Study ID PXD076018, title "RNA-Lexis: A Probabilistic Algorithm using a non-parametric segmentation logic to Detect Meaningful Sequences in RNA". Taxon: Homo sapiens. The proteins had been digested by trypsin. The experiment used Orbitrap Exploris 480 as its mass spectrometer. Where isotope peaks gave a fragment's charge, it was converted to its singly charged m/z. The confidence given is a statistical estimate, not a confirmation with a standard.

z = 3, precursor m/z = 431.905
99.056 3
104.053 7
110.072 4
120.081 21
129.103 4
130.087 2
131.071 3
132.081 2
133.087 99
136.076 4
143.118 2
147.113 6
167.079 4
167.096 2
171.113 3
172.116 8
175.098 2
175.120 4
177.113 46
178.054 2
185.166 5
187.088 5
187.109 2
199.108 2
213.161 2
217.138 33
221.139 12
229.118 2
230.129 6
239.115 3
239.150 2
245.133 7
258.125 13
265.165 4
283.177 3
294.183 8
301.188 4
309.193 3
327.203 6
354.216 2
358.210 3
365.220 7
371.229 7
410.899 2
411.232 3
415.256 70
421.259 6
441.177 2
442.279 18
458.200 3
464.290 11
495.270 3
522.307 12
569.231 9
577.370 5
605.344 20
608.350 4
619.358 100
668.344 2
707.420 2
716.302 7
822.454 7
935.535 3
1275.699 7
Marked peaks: y7 822.454 | imm(M) 104.053 | y1 147.113 | y1-18 129.103 | imm(H) 110.072 | y5 608.350 | y3 301.188 | y4 495.270 | y8 935.535 | y3-18 283.177 | b6-18 668.344 | y1-17 130.087 | y2-17 187.109 | y6 707.420 | y6^2 354.216
Plausible peptides:
1) QMVIDVLH[Carbamidomethyl]PGK, probability 40%
Measured neutral mass: 1292.693 Da